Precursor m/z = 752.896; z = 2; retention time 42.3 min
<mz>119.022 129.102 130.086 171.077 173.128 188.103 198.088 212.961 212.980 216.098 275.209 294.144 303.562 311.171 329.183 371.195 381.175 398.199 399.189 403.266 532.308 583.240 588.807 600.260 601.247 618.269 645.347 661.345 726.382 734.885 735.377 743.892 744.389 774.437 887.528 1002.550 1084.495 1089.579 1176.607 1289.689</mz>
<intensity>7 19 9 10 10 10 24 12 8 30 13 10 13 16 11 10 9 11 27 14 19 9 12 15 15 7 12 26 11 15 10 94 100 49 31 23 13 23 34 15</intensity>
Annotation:
* 275.21 = y2 +KK
* 403.27 = y3 +Q
* 532.31 = y4 +E
* 661.35 = y5 +E
* 774.44 = y6 +I
* 887.53 = y7 +I
* 1002.55 = y8 +D
* 1089.58 = y9 +S
* 1176.61 = y10 +S
* 588.81 = y10(2+)
* 1289.69 = y11 +L
* 645.35 = y11(2+)
* 216.10 = b2 +QS
* 329.18 = b3 +L
* 618.27 = b6 +SSD
* 129.10 = y1-H2O
* 130.09 = y1-NH3
* 198.09 = b2-H2O
* 311.17 = b3-H2O
* 398.20 = b4-H2O
* 399.19 = b4-NH3
* 600.26 = b6-H2O
* 601.25 = b6-NH3
* 188.10 = a2
* 743.89 = parent-H2O(2+)
* 744.39 = parent-NH3(2+)
Ranking: {"QSLSSDIIEEQKK": "confident, 99%"}
Formula: C63H109N17O25 | Calculated mass: 1503.7781 Da | Intensity explained: 82% | Source protein: Ribosyldihydronicotinamide dehydrogenase [quinone] (NQO2, Q3SZT2) | Residues the ladder does not order: Q1-S2

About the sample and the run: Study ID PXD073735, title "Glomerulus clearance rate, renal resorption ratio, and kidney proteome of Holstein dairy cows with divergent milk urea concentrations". Species of origin: Bos taurus. Experimental condition: strain: German Holstein; material: kidney cortex and medulla; medium: total mixed ration, 15% crude protein. Enzymatic digestion was performed using trypsin. Instrument = Q Exactive HF.